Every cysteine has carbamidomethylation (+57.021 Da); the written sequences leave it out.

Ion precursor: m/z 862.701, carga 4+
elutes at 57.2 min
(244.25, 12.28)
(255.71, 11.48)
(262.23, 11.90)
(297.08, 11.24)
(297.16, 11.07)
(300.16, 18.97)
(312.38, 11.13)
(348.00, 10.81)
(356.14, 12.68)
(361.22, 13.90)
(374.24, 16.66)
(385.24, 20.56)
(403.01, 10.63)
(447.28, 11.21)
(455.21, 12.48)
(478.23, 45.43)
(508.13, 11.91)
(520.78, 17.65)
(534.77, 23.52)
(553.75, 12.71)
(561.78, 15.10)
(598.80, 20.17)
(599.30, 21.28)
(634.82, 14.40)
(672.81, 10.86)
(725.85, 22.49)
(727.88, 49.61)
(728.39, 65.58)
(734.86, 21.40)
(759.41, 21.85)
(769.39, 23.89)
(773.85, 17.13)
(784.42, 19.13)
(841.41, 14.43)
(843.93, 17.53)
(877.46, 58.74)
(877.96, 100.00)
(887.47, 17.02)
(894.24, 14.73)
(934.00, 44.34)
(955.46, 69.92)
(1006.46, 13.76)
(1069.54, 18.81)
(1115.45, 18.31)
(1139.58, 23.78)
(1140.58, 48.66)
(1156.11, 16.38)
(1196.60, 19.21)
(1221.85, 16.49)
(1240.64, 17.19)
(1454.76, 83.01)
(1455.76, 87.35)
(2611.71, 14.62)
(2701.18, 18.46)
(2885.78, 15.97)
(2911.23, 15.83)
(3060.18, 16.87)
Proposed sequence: TNDRPSIGNLAGANSLLN[Deamidated]ALPEEVIQHTFNLK (toss-up, 40%); else something else (toss-up, 60%)
Precursor neutral mass: 3446.775 Da
Labelled peaks: 374.24 is y3 | 759.41 is y6 | 887.47 is y7 | 1454.76 is y12 | 727.88 is y12²⁺ | 784.42 is y13²⁺ | 877.46 is y15²⁺ | 934.00 is y16²⁺ | 841.41 is b8 | 955.46 is b9 | 478.23 is b9²⁺ | 534.77 is b10²⁺ | 1139.58 is b11 | 1196.60 is b12 | 598.80 is b12²⁺ | 734.86 is b15²⁺ | 561.78 is b11-NH3²⁺ | 725.85 is b15-H2O²⁺ | 300.16 is int(LN[Deamidated]A) | 356.14 is int(PEE) | 455.21 is int(PEEV) | 599.30 is b12²⁺ M+1 | 728.39 is y12²⁺ M+1 | 877.96 is y15²⁺ M+1 | 1455.76 is y12 M+1

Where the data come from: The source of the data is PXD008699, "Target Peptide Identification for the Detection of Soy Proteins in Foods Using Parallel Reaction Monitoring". Sample from Glycine max. The sample: material: seed (soy ingredient); extract: Tris-HCl urea DTT PVPP buffer, tryptic digest. The peptides result from digestion with trypsin. The spectra come from Q Exactive, and fragmentation was by HCD.